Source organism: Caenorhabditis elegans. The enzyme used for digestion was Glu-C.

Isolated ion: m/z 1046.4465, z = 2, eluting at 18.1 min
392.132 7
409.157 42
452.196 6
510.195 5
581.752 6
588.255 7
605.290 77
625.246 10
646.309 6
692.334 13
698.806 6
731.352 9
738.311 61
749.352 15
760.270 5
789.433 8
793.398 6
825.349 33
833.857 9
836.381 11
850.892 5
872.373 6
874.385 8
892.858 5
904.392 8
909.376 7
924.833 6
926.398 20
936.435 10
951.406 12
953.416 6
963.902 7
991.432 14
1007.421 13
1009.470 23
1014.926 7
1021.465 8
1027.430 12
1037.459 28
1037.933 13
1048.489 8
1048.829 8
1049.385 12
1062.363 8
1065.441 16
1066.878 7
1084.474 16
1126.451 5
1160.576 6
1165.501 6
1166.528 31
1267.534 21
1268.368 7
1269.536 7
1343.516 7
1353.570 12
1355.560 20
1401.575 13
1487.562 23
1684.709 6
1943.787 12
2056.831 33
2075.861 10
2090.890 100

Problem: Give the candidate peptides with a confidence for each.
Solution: AM[Oxidation]QYDLSTTGGN[Deamidated]SGSPVFNE [95%]

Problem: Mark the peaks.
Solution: {"y(5)": 605.290, "y(6) +S": 692.334, "y(7) +G": 749.352, "y(8) +S": 836.381, "y(9) +N[Deamidated]": 951.406, "y(11) +GG": 1065.441, "y(13) +TT": 1267.534, "b(4)": 510.195, "b(6) +DL": 738.311, "b(7) +S": 825.349, "b(8) +T": 926.398, "b(9) +T": 1027.430, "b(10) +G": 1084.474, "b(13) +GN[Deamidated]S": 1343.516, "y(5)-NH3": 588.255, "b(8)-NH3": 909.376, "precursor-H2O^2": 1037.459, "precursor-NH3^2": 1037.933}

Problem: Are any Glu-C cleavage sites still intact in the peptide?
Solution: Count: 0.